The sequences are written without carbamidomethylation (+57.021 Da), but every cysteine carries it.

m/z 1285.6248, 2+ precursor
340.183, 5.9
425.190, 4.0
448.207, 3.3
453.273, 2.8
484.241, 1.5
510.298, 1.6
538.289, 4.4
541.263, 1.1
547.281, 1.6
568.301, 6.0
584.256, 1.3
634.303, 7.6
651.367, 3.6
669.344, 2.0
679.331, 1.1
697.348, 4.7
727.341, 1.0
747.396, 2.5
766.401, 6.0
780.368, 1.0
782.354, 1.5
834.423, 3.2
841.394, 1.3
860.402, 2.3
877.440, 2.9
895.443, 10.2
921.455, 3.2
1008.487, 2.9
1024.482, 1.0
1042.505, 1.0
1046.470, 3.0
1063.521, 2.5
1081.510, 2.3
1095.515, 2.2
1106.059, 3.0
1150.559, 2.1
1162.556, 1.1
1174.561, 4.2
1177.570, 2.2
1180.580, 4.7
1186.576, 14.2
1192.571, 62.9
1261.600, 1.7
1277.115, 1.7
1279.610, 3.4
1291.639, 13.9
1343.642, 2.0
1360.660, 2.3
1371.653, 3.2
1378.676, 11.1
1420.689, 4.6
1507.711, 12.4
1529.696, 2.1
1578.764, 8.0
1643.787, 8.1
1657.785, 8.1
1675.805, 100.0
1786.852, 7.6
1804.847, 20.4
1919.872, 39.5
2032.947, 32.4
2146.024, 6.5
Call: PTPEILDEPASEVPSSSSISVDADK
Confidence: 99%
Modified residues: none
Chemical formula: C109H176N26O45
Monoisotopic mass: 2569.2283 Da
Precursor mass error: +2.6 ppm
Cleavages seen: 19 of 24
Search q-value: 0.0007
Species: Arabidopsis thaliana
Cleavage: one end was not made by the enzyme
Stretches of unproven order: P1-T2, P3-E4, D22-K25
Fragment ions:
448.207: y4
453.273: int PEIL
484.241: int PASEV
538.289: b5
547.281: y5
568.301: int PEILD
634.303: y6
651.367: b6
747.396: y7
766.401: b7
834.423: y8
877.440: b8-18
895.443: b8
921.455: y9
1008.487: y10
1063.521: b10
1095.515: y11
1150.559: b11
1174.561: y12-18
1177.570: y23-18^2
1186.576: y23^2
1192.571: y12
1261.600: b12-18
1277.115: p-17^2
1279.610: b12
1291.639: y13
1360.660: b13-18
1378.676: b13
1420.689: y14
1507.711: y15
1578.764: y16
1657.785: y17-18
1675.805: y17
1786.852: y18-18
1804.847: y18
1919.872: y19
2032.947: y20
2146.024: y21

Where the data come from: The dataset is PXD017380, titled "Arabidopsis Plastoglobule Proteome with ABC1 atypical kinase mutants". Sample: Arabidopsis thaliana. The sample: strain: Col-0; time: 2.5 weeks growth; medium: soil, 16 hour photoperiod. Digestion: trypsin. Recorded on Q Exactive.